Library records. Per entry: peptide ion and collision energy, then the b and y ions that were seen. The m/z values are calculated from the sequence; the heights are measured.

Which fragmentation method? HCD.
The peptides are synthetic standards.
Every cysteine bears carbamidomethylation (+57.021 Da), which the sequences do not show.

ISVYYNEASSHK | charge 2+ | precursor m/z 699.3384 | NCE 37
935.422, 100 <y8>; 772.358, 81 <y7>; 1098.485, 81 <y9>; 201.123, 72 <b2>; 284.172, 63 <y2>; 529.273, 54 <y5>; 458.236, 51 <y4>; 371.204, 38 <y3>; 658.315, 31 <y6>; 1284.585, 19 <y11>;
1197.553, 18 <y10>; 147.113, 10 <y1>; 300.192, 9 <b3>; 549.746, 8 <y9^2+>; 468.215, 6 <y8^2+>; 463.255, 2 <b4>

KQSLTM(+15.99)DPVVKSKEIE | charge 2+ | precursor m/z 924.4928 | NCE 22
850.966, 100 <b15^2+>; 820.387, 47 <b7>; 1028.599, 45 <y9>; 794.424, 33 <b14^2+>; 729.903, 22 <b13^2+>; 860.445, 17 <y15^2+>; 733.409, 12 <y6>; 605.314, 10 <y5>; 1115.577, 10 <b10>; 1243.672, 6 <b11>;
518.282, 4 <y4>; 1016.508, 4 <b9>; 665.855, 3 <b12^2+>

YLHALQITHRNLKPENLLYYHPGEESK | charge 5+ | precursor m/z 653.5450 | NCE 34
646.304, 100 <y6>; 323.656, 42 <y6^2+>; 234.145, 38 <y2>; 414.214, 32 <b3>; 549.251, 22 <y5>; 147.113, 16 <y1>; 783.363, 13 <y7>; 1109.490, 10 <y9>; 277.155, 10 <b2>; 681.381, 9 <b17^3+>;
485.251, 9 <b4>; 559.270, 8 <y14^3+>; 946.427, 8 <y8>; 392.185, 7 <y7^2+>; 838.402, 6 <y14^2+>; 363.187, 6 <y3>; 643.687, 6 <b16^3+>; 726.393, 6 <b6>; 611.791, 5 <y10^2+>; 555.249, 5 <y9^2+>;
1021.568, 4 <b17^2+>; 794.957, 4 <b13^2+>; 1222.574, 4 <y10>; 492.230, 4 <y4>; 674.368, 4 <b11^2+>; 473.717, 3 <y8^2+>; 965.026, 3 <b16^2+>; 773.430, 3 <b19^3+>; 1159.642, 3 <b19^2+>; 730.910, 3 <b12^2+>;
719.076, 2 <b18^3+>; 940.525, 2 <b8>; 668.333, 2 <y11^2+>; 530.307, 2 <b13^3+>; 809.080, 2 <y20^3+>; 873.471, 2 <b21^3+>; 775.398, 2 <y19^3+>; 363.700, 1 <b6^2+>

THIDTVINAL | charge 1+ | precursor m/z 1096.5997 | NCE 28
667.341, 100 <b6>; 780.425, 83 <b7>; 965.505, 80 <b9>; 568.273, 47 <b5>; 352.198, 46 <b3>; 239.114, 36 <b2>; 894.468, 32 <b8>; 467.225, 24 <b4>

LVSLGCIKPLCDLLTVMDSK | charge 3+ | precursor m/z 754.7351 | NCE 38
213.160, 100 <b2>; 234.145, 90 <y2>; 1391.691, 73 <y12>; 480.212, 56 <y4>; 680.328, 52 <y6>; 300.192, 43 <b3>; 349.172, 39 <y3>; 793.412, 36 <y7>; 579.281, 33 <y5>; 147.113, 25 <y1>;
906.496, 15 <y8>; 1021.523, 14 <y9>; 1025.523, 14 <y18^2+>; 760.397, 12 <y13^2+>; 1519.786, 11 <y13>; 1181.554, 11 <y10>; 925.465, 10 <y16^2+>; 696.349, 8 <y12^2+>

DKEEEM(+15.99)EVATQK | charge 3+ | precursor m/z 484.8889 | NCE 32
447.256, 100 <y4>; 546.325, 41 <y5>; 376.219, 32 <y3>; 631.257, 29 <b5>; 675.367, 28 <y6>; 907.335, 22 <b7>; 275.171, 17 <y2>; 147.113, 17 <y1>; 778.292, 13 <b6>; 244.129, 11 <b2>;
502.214, 11 <b4>; 373.172, 9 <b3>; 389.650, 6 <b6^2+>; 454.171, 4 <b7^2+>; 316.132, 3 <b5^2+>; 224.132, 3 <y4^2+>; 273.666, 3 <y5^2+>; 411.705, 2 <y7^2+>; 822.403, 1 <y7>

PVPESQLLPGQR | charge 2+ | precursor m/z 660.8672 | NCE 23
562.807, 100 <y10^2+>; 1124.606, 20 <y10>; 457.252, 13 <y4>; 197.128, 9 <b2>; 864.483, 5 <b8>; 570.336, 4 <y5>; 898.510, 4 <y8>; 683.420, 2 <y6>; 612.341, 2 <y11^2+>; 751.398, 2 <b7>;
811.478, 1 <y7>; 1027.553, 1 <y9>; 423.224, 1 <b4>; 638.314, 1 <b6>; 510.256, 1 <b5>; 360.199, 1 <y3>; 175.119, 1 <y1>; 294.181, 1 <b3>

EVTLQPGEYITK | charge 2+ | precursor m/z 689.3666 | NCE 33
807.425, 100 <y7>; 147.113, 25 <y1>; 229.118, 22 <b2>; 330.166, 22 <b3>; 248.160, 11 <y2>; 524.308, 10 <y4>; 1149.615, 10 <y10>; 935.483, 9 <y8>; 1048.567, 6 <y9>; 710.372, 5 <y6>;
361.245, 5 <y3>; 653.350, 4 <y5>; 443.250, 3 <b4>

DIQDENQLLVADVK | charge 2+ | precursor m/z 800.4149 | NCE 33
432.245, 100 <y4>; 246.181, 82 <y2>; 531.314, 77 <y5>; 644.398, 65 <y6>; 1243.653, 60 <y11>; 757.482, 43 <y7>; 229.118, 42 <b2>; 999.583, 40 <y9>; 361.208, 36 <y3>; 147.113, 31 <y1>;
1128.626, 25 <y10>; 885.540, 18 <y8>; 357.177, 17 <b3>; 1371.711, 14 <y12>; 843.348, 10 <b7>; 472.204, 10 <b4>; 956.432, 10 <b8>; 601.246, 8 <b5>; 715.289, 5 <b6>; 686.359, 4 <y12^2+>;
1069.516, 4 <b9>